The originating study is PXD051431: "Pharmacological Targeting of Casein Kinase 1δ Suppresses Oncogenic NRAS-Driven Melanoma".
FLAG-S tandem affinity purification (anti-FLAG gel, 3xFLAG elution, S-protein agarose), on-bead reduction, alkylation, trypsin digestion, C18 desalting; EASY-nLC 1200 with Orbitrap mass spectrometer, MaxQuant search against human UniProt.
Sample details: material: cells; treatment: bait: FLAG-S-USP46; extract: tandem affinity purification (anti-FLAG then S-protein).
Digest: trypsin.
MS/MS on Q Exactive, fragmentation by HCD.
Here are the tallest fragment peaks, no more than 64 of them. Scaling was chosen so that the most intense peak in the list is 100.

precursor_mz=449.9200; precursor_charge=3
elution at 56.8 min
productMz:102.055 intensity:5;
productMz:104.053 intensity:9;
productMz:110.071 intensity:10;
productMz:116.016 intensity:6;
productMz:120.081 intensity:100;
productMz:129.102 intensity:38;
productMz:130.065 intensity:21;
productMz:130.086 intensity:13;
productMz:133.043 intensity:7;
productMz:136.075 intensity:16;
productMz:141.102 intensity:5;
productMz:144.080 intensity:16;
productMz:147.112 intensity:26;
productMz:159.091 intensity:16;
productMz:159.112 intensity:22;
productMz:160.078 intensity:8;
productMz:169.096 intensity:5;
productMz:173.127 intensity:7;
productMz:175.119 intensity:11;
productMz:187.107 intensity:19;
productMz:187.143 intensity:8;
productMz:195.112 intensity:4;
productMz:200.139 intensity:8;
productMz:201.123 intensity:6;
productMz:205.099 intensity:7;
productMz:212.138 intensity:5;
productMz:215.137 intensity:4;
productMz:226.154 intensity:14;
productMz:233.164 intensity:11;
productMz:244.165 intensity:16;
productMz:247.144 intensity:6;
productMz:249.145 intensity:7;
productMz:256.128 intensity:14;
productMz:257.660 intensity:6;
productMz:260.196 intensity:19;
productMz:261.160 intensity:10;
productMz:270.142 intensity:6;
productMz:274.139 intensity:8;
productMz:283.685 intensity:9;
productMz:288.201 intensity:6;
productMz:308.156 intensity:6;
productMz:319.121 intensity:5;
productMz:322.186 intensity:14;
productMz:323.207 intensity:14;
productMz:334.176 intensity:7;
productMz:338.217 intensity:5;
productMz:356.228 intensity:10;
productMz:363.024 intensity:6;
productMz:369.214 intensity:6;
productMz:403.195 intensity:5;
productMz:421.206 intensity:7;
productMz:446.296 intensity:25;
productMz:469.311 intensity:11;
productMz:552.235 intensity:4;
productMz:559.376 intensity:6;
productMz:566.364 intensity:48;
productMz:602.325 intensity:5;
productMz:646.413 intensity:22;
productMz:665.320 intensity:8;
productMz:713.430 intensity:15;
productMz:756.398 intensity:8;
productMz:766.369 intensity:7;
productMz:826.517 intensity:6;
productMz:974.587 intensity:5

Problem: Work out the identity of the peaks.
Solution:
- 129.102: y1-H2O
- 130.086: y1-NH3
- 133.043: imm C(cam)
- 147.112: y1
- 159.091: imm W
- 215.137: y4-NH3^2+
- 260.196: y2
- 338.217: b3-H2O
- 356.228: b3
- 446.296: y4
- 559.376: y5
- 646.413: y6

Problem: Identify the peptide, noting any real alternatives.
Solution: KVQWC(cam)SLSVIK
Confidence: firm, 99%
Not ruled out: none

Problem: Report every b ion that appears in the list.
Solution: b3.

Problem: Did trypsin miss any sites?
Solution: Cleavage did not occur after K1; the total is 1.

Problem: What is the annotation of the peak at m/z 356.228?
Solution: You are looking at b3 at m/z 356.228, which corresponds to the first 3 residues (KVQ), charge 1+.

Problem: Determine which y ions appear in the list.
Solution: y1, y2, y4, y5 and y6.